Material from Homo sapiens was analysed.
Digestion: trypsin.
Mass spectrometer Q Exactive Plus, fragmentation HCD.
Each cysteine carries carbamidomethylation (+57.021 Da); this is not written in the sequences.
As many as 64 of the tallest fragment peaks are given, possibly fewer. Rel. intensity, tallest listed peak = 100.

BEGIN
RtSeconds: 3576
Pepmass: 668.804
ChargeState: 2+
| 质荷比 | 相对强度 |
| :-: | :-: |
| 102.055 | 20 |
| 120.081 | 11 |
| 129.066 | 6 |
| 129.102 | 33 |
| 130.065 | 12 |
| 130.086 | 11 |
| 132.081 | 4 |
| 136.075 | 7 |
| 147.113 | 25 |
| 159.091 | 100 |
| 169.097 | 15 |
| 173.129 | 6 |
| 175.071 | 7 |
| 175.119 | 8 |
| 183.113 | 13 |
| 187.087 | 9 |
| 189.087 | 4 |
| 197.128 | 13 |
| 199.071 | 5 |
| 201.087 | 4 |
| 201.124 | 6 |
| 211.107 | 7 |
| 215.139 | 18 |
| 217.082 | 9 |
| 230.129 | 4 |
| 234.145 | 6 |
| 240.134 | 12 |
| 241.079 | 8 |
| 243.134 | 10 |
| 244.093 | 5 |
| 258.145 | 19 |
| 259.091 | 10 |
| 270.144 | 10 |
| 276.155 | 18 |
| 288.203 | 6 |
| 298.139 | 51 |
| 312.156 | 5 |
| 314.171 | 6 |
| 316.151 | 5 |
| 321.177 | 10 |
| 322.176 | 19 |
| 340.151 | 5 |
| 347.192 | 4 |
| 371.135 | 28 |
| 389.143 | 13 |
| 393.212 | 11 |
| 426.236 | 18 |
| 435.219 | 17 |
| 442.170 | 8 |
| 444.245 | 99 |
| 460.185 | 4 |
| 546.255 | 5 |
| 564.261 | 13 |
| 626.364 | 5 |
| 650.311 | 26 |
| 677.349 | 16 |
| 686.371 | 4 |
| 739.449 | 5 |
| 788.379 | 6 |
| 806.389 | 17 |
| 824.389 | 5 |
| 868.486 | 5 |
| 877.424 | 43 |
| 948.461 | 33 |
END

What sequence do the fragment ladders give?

The neutral mass of the precursor (m/z 668.804, 2+) is 1335.593 Da.

y-ion ladder, read starting at the C-terminus, from H2O plus a proton (19.018):
y1 147.113: +128.095 = K
y2 234.145: +87.032 = S
y3 321.177: +87.032 = S
y4 435.219: +114.042 = N
y5 564.261: +129.042 = E
y6 677.349: +113.088 = L/I
y7 806.389: +129.040 = E
y8 877.424: +71.035 = A
y9 948.461: +71.037 = A
From: last y ion; to: whole peptide (MH+); difference: 388.14 = a gap (residues unknown)

Series: b; read from: N-terminus; start: a proton (1.007):
b(n) 389.143: +388.136 = a gap (residues unknown)
b(n) 460.185: +71.042 = A

Combined: [gap 388.136]AAELENSSK. These steps give only the mass of each gap. Leu and Ile weigh the same, so both are written L.

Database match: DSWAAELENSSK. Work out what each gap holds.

Gap 388.136 -> DSW (388.138)
The whole peptide comes to 1335.594 Da, against 1335.593 measured.

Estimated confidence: 99%
Marked peaks: {"Imm-E": 102.06, "y1-H2O": 129.10, "y1-NH3": 130.09, "y1": 147.11, "Imm-W": 159.09, "a2": 175.07, "y2": 234.15, "AEL internal": 314.17, "y3": 321.18, "b3-H2O": 371.14, "b3": 389.14, "y4": 435.22, "b4-H2O": 442.17, "b4": 460.19, "y5-H2O": 546.26, "y5": 564.26, "y6": 677.35, "y7-H2O": 788.38, "y7": 806.39, "y8": 877.42, "y9": 948.46}